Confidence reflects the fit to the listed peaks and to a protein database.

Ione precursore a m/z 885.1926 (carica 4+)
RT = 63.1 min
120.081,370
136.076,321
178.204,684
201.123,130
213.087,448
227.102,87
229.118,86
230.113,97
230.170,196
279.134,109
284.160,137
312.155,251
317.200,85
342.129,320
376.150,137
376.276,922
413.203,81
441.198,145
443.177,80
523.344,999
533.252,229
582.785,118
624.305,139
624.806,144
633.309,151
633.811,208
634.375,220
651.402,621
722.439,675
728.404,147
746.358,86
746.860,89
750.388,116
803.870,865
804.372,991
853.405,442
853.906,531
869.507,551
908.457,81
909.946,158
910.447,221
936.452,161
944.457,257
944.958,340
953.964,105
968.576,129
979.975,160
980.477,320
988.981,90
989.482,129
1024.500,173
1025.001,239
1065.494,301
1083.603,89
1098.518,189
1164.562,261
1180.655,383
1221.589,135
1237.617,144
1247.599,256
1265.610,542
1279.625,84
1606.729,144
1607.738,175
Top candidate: DLIDRHGEEVTPEDVLSAAM(ox)YPDVFAQFK(tmt)
Confidence: 0.99
Molecular formula: C155[13C]4H242N37[15N]O51S; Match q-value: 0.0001; Precursor neutral mass: 3536.741 Da
Matched peaks:
- imm F, 120.081
- imm Y, 136.076
- a2+, 201.123
- internal PD, 213.087
- internal PE, 227.102
- b2+, 229.118
- internal SAA, 230.113
- intact tag, 230.170
- internal PDV, 312.155
- internal PED, 342.129
- internal YPD, 376.150
- y1+, 376.276
- internal PEDV, 441.198
- internal TPED, 443.177
- y2+, 523.344
- b9++, 533.252
- b10++, 582.785
- b11-H2O++, 624.305
- b11-H2O++ isotope, 624.806
- b11++, 633.309
- b11++ isotope, 633.811
- y3-NH3+, 634.375
- y3+, 651.402
- y4+, 722.439
- b13++, 746.358
- b13++ isotope, 746.860
- b6+, 750.388
- b14++, 803.870
- b14++ isotope, 804.372
- b15++, 853.405
- b15++ isotope, 853.906
- y5+, 869.507
- y14-NH3++, 908.457
- b16++, 909.946
- b16++ isotope, 910.447
- b8+, 936.452
- b17-H2O++, 944.457
- b17-H2O++ isotope, 944.958
- y6+, 968.576
- b18-H2O++, 979.975
- b18-H2O++ isotope, 980.477
- b18++, 988.981
- b18++ isotope, 989.482
- b19++, 1024.500
- b19++ isotope, 1025.001
- b9+, 1065.494
- y7+, 1083.603
- b10+, 1164.562
- y8+, 1180.655
- a11+, 1237.617
- b11-H2O+, 1247.599
- b11+, 1265.610
- b14+, 1606.729
- b14+ isotope, 1607.738

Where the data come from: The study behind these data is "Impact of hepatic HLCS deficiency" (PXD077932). Species of origin: Mus musculus. Recorded for this sample: run type: fraction series; material: liver; genotype: Hlcs floxed; time: 24 h fasted; tmt mix: eGFP-injected control and iCre-injected Hlcs liver knockout; fraction: 1. Digested with trypsin. Fragmentation was carried out by HCD, with Orbitrap Fusion Lumos as the instrument.